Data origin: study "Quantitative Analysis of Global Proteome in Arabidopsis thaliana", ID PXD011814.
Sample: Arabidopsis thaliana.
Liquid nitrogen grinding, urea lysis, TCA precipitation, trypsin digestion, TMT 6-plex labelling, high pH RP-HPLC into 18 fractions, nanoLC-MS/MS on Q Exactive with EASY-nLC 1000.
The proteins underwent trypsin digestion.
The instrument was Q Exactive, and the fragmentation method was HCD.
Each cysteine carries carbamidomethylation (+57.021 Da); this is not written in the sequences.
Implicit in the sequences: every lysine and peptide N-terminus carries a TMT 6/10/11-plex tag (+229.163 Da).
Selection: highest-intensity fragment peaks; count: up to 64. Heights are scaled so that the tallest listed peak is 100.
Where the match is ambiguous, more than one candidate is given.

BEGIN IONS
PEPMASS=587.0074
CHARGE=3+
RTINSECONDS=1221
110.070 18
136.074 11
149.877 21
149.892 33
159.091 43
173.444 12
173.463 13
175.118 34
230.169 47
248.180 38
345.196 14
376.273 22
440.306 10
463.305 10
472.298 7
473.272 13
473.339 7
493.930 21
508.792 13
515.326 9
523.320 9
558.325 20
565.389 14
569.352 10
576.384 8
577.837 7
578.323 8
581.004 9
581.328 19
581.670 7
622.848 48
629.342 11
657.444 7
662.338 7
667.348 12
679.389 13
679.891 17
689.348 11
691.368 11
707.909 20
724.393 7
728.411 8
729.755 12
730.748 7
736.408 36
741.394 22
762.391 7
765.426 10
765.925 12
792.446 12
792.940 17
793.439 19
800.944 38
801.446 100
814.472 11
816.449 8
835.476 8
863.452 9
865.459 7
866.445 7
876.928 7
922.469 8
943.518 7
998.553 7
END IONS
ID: DNKEAVEINIR
How sure: 99%
Alternatives: -
Formula: C70[13C]8H133N19[15N]2O24 | Share of listed intensity explained: 35% | Observed mass: 1758.000 Da
Labelled peaks:
  175.118 y1
  515.326 y4
  814.472 y7
  943.518 y8
  707.909 y10^2
  345.196 b1
  473.272 b4^2
  508.792 b5^2
  558.325 b6^2
  622.848 b7^2
  679.389 b8^2
  736.408 b9^2
  792.940 b10^2
  998.553 b5-H2O
  581.004 p-H2O^3
  581.328 p-NH3^3
  230.169 cleaved tag
  679.891 b8^2 iso1
  793.439 b10^2 iso1